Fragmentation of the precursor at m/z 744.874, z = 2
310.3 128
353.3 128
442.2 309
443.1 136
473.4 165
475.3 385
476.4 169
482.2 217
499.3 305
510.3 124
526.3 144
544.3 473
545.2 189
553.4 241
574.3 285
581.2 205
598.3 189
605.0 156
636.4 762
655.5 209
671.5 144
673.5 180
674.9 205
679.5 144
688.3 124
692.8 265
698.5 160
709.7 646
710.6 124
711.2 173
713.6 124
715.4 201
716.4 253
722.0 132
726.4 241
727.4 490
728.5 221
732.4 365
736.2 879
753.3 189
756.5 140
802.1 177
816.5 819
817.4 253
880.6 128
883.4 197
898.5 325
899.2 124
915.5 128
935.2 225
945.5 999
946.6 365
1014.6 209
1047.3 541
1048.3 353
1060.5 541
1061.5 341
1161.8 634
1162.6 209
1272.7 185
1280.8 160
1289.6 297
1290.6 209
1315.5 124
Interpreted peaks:
y4: 475.3
y5: 574.3
y6: 688.3
y8: 816.5
y9: 945.5
y9^2: 473.4
y10: 1060.5
y11: 1161.8
y12: 1289.6
y13^2: 709.7
b5: 544.3
b9: 915.5
b10: 1014.6
b5-18: 526.3
b7-18: 726.4
a7: 716.4
p-18^2: 736.2
y4 isotope: 476.4
b5 isotope: 545.2
y8 isotope: 817.4
y9 isotope: 946.6
y10 isotope: 1061.5
y11 isotope: 1162.6
y12 isotope: 1290.6
Hits: {"AKQTDEAGNVSNVR": "almost certain, 99%"}
Modified residues: none | Formula: C59H101N21O24 | Theoretical neutral mass: 1487.7328 Da | Matched intensity: 50% | Backbone bonds with an ion: 9 of 13 | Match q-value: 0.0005 | Observed mass: 1487.733 Da | Order not shown by the fragments: A7-G8, S11-R14

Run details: Organisms in this study: Bathymodiolus thermophilus and Bathymodiolus azoricus. Experimental condition: material: gill tissue. Cleavage enzyme: trypsin. Fragment tolerance: 0.5 m/z.